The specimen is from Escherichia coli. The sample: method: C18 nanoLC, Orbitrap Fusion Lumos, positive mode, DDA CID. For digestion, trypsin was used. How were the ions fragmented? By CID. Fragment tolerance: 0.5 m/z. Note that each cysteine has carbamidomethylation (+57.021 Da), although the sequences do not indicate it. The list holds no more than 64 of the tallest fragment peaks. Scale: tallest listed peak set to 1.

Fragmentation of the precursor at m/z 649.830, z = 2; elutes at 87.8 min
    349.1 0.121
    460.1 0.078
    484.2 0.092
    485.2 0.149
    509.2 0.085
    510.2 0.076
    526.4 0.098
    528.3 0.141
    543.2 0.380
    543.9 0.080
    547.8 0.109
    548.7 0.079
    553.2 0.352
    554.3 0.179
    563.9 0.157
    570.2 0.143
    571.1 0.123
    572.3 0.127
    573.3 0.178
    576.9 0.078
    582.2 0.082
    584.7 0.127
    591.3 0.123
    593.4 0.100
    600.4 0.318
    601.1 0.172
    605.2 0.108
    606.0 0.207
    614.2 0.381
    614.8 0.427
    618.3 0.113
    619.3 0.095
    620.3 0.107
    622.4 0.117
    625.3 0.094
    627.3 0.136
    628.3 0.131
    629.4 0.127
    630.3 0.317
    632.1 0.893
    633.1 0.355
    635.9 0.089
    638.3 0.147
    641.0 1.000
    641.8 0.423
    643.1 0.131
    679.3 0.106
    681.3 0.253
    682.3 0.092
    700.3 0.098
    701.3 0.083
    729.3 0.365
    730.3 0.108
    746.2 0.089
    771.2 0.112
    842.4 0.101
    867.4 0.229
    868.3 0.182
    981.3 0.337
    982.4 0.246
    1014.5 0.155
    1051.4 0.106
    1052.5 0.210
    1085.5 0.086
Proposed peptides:
- FGINWQGFTTK | very high
Mods: none
Chemical formula: C62H87N15O16
Theoretical neutral mass: 1297.6455 Da
Intensity explained: 25%
Bond coverage: 7 of 10
Protein: Spermidine/putrescine transport system permease protein PotC (potC, P0AFK8)
Protein's organism: Escherichia coli
Peak labels: 641.0 parent-H2O++ | 553.2 y5 | 981.3 y8 | 681.3 y6 | 982.4 y8 isotope | 867.4 y7 | 349.1 y3 | 618.3 b5 | 547.8 y9++ | 1051.4 b9 | 682.3 y6 isotope | 746.2 b6